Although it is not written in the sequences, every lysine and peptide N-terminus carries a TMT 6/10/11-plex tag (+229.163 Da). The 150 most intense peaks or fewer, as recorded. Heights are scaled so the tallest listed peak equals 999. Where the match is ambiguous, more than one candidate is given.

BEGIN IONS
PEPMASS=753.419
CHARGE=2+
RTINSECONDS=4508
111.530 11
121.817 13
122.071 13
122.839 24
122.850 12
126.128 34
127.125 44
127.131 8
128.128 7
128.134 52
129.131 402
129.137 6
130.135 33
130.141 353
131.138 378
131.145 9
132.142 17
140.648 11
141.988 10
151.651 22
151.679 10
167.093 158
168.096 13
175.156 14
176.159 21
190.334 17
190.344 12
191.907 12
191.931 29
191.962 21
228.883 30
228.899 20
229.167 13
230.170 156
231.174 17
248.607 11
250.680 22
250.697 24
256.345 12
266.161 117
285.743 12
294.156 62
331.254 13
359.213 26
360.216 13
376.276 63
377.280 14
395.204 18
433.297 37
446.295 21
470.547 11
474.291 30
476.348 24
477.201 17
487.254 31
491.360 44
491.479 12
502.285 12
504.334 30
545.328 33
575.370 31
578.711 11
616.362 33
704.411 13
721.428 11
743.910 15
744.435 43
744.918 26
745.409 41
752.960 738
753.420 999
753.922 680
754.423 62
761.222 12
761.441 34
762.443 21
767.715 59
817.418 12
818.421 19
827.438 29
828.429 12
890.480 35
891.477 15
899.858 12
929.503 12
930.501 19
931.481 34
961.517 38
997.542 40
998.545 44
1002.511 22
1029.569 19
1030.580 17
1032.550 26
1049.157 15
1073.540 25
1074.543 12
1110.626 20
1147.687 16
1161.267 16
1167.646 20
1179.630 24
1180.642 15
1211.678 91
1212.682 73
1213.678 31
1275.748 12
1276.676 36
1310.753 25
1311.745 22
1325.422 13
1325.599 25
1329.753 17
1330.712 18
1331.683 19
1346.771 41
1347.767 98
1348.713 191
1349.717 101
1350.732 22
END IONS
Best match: PFAAEGEAAGK [very strong, 99%]
Modifications: only the fixed ones; Calculated monoisotopic mass: 1504.8291 Da; Share of listed intensity explained: 56%; Cleavages seen: 10 of 10; Protein match: Tagatose 1,6-diphosphate aldolase (lacD, A0AAP8LVI2); Residues: 291-301; Neutral mass: 1504.823 Da
Fragment annotation:
m/z 376.28: y1 +K
m/z 433.30: y2 +G
m/z 504.33: y3 +A
m/z 575.37: y4 +A
m/z 704.41: y5 +E
m/z 761.44: y6 +G
m/z 890.48: y7 +E
m/z 961.52: y8 +A
m/z 1032.55: y9 +A
m/z 1179.63: y10 +F
m/z 474.29: b2 +PF
m/z 545.33: b3 +A
m/z 616.36: b4 +A
m/z 745.41: b5 +E
m/z 931.48: b7 +GE
m/z 1002.51: b8 +A
m/z 1073.54: b9 +A
m/z 446.30: a2
m/z 753.42: precursor^2
m/z 230.17: whole tag
m/z 126.13: reporter ion
m/z 127.13: reporter ion
m/z 127.13: reporter ion
m/z 128.13: reporter ion
m/z 128.13: reporter ion
m/z 129.13: reporter ion
m/z 129.14: reporter ion
m/z 130.14: reporter ion
m/z 130.14: reporter ion
m/z 131.14: reporter ion
m/z 131.15: reporter ion
m/z 132.14: reporter ion+i
m/z 231.17: whole tag+i
m/z 377.28: y1+i
m/z 753.92: precursor^2+i
m/z 754.42: precursor^2+2i
m/z 762.44: y6+i
m/z 891.48: y7+i
m/z 1074.54: b9+i
m/z 1180.64: y10+i

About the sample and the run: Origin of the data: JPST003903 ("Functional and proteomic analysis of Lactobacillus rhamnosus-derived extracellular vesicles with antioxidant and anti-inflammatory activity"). Source species: Lacticaseibacillus rhamnosus. Sample conditions: strain: BS-Pro-8 (KCTC 15876BP); material: bacterial vesicles (extracellular vesicles and cell-derived vesicles, pooled); method: TMT 6-plex, nano-LC C18, Orbitrap Exploris 480; tmt channels: extracellular vesicles and cell-derived vesicles. Protein cleavage by trypsin. Fragmentation by HCD.